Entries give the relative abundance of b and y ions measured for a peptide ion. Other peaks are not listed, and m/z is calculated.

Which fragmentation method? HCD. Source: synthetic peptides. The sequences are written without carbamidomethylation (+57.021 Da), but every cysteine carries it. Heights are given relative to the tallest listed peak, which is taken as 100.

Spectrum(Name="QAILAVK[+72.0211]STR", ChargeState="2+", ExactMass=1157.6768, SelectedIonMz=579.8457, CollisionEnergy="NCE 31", mz_array=np.array([175.1190,200.1030,276.1666,313.1870,331.6952,363.1987,367.2138,423.7558,426.2711,563.3148,662.3832,733.4203,846.5043,959.5884,1030.6255]), intensity_array=np.array([79,37,6,39,4,17,16,1,3,54,61,100,92,47,7]), assignment=["y1","b2","y2","b3","y5^2+","y3","y6^2+","y7^2+","b4","y4","y5","y6","y7","y8","y9"])

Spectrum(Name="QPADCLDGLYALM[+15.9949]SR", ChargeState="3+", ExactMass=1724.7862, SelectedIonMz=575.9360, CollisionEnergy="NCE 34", mz_array=np.array([175.1190,226.1186,409.1864,522.2704,593.3076]), intensity_array=np.array([54,2,100,39,19]), assignment=["y1","b2","y3","y4","y5"])

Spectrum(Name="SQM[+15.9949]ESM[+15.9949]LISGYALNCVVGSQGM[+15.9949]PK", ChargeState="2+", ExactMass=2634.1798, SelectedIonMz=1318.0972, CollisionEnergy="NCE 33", mz_array=np.array([147.1128,216.0979,244.1656,363.1333,391.2010,448.2224,492.1759,576.2810,579.2079,663.3130,720.3345,726.2433,819.4029,839.3274,918.4713,952.4114,1596.7509]), intensity_array=np.array([8,35,58,27,11,26,32,28,13,14,100,20,40,34,17,8,11]), assignment=["y1","b2","y2","b3","y3","y4","b4","y5","b5","y6","y7","b6","y8","b7","y9","b8","y15"])

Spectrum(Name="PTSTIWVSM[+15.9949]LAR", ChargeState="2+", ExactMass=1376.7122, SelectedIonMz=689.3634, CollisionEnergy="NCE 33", mz_array=np.array([175.1190,199.1077,246.1561,286.1397,359.2401,387.1874,439.7313,500.2715,506.2755,593.3076,686.3508,692.3760,785.4192,878.4553,991.5394,1092.5870,1179.6190,1280.6667]), intensity_array=np.array([20,36,5,11,4,33,2,7,4,31,4,41,4,100,25,16,41,22]), assignment=["y1","b2","y2","b3","y3","b4","y7^2+","b5","y4","y5","b6","y6","b7","y7","y8","y9","y10","y11"])

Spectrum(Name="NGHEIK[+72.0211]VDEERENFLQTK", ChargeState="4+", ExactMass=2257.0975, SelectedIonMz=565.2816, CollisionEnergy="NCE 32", mz_array=np.array([147.1128,248.1605,309.1306,376.1903,376.2191,438.1732,489.3031,503.5707,518.2827,551.2573,582.8040,636.3715,647.3253,704.8388,715.3588,750.4145,751.3734,754.3730,850.4418,854.4310,879.4570,910.9731,1408.6703]), intensity_array=np.array([100,37,19,41,25,63,12,8,6,67,28,1,59,79,2,2,21,82,10,25,12,1,1]), assignment=["y1","y2","b3","b6^2+","y3","b4","y4","b12^3+","y8^2+","b5","y9^2+","y5","y10^2+","y11^2+","y17^3+","y6","b6","y12^2+","b7","y13^2+","y7","y14^2+","y11"])

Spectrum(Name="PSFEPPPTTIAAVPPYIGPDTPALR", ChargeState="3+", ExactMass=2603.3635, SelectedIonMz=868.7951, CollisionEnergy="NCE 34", mz_array=np.array([175.1190,185.0921,288.2030,385.2138,456.2929,557.3406,600.3246,648.8510,769.4203,769.4223,826.4418,1102.5891,1199.6418,1296.6947]), intensity_array=np.array([37,5,9,4,10,33,12,68,11,11,26,10,20,100]), assignment=["y1","b2","y2","y7^2+","y4","y5","y11^2+","y12^2+","y7","y15^2+","y8","y10","y11","y12"])

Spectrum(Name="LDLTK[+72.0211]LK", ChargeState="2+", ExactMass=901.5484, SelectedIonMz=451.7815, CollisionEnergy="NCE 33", mz_array=np.array([147.1128,229.1183,260.1969,337.7260,342.2024,443.2500,460.3130,561.3607,643.3661,674.4447,789.4716]), intensity_array=np.array([23,63,40,3,5,2,58,85,2,92,100]), assignment=["y1","b2","y2","y5^2+","b3","b4","y3","y4","b5","y5","y6"])

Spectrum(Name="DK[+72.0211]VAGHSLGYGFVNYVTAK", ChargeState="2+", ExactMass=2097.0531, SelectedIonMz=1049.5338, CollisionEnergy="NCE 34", mz_array=np.array([147.1128,218.1499,316.1503,319.1976,415.2187,418.2660,486.2558,579.2829,581.3293,652.8171,680.3362,695.3723,767.3682,794.4407,880.4523,937.4738,998.5306,1100.5371,1157.5586,1161.5939,1218.6154,1304.6270,1403.6954,1418.7314,1683.8489]), intensity_array=np.array([44,42,100,81,39,33,8,18,14,13,35,23,26,8,22,15,14,22,25,7,22,19,11,14,7]), assignment=["y1","y2","b2","y3","b3","y4","b4","b11^2+","y5","b12^2+","b6","y6","b7","y7","b8","b9","y9","b10","b11","y10","y11","b12","b13","y13","y16"])

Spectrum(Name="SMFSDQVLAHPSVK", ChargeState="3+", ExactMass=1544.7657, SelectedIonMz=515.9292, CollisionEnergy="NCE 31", mz_array=np.array([147.1128,219.0798,333.2133,366.1482,425.7609,430.2660,489.7902,547.3036,567.3250,568.2072,590.8196,638.3621,664.3539,729.8741,751.4461,850.5145,978.5731,1093.6000,1180.6321]), intensity_array=np.array([100,44,6,4,3,96,11,16,24,1,25,46,51,2,56,23,11,14,5]), assignment=["y1","b2","y3","b3","y8^2+","y4","y9^2+","y10^2+","y5","b5","y11^2+","y6","y12^2+","y13^2+","y7","y8","y9","y10","y11"])